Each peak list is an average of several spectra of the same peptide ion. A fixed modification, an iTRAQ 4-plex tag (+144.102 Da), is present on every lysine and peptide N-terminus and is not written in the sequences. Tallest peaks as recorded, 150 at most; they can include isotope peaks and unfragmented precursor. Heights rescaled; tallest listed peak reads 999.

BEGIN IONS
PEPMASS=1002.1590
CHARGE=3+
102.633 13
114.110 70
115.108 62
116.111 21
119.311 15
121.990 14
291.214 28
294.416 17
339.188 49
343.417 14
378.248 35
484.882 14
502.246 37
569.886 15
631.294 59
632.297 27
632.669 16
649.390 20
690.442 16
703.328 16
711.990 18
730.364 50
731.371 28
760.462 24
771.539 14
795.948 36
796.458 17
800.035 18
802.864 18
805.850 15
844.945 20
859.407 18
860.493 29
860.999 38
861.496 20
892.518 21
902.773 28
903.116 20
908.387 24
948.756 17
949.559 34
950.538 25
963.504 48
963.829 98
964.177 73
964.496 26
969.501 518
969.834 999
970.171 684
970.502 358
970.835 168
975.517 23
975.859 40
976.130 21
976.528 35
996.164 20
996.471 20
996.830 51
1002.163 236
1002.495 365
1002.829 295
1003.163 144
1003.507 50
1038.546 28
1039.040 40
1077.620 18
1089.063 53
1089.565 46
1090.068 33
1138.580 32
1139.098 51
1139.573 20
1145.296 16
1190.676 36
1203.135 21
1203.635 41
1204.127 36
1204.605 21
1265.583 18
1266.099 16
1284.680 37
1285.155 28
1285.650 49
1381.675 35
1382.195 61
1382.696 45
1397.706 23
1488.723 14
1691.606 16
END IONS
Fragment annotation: reporter 114.110, reporter 115.108, reporter 116.111, y1 291.214, b2 339.188, y2 378.248, b3 502.246, b4 631.294, b4 isotope 632.297, y5 649.390, b5 730.364, b5 isotope 731.371, y13++ 760.462, y14++ 795.948, y14++ isotope 796.458, y15++ 860.493, y15++ isotope 860.999, y15++ 2nd isotope 861.496, y8 892.518, y9 949.559, precursor-H3PO4+++ 969.501, precursor-H3PO4+++ isotope 969.834, precursor-H3PO4+++ 2nd isotope 970.171, precursor-H3PO4+++ 3rd isotope 970.502, y17++ 975.517, precursor-H2O+++ 996.164, precursor-NH3+++ 996.471, precursor+++ 1002.163, precursor+++ isotope 1002.495, precursor+++ 2nd isotope 1002.829, precursor+++ 3rd isotope 1003.163, y19-H3PO4++ 1038.546, y19-H3PO4++ isotope 1039.040, y10 1077.620, y20-H3PO4++ 1089.063, y20-H3PO4++ isotope 1089.565, y20-H3PO4++ 2nd isotope 1090.068, y21-H3PO4++ 1138.580, y21-H3PO4++ isotope 1139.098, y11 1190.676, y22-H3PO4++ 1203.135, y22-H3PO4++ isotope 1203.635, y22-H3PO4++ 2nd isotope 1204.127, y23-H3PO4++ 1284.680
Peptide call: GHYEVTGS[+79.9663]DDEAGKLQGSGVSLASK
ID confidence: 85%
Alternative assignments: GHYEVT[+79.9663]GSDDEAGKLQGSGVSLASK 10%
Modified residues: phosphorylation on S8; Calculated monoisotopic mass: 3003.4552 Da; Order taken from the database: G1-H2, T6-S8, G13-K14, S18-V20, S21-A23

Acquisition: The sample was taken from Mus musculus. Fragmentation type: HCD.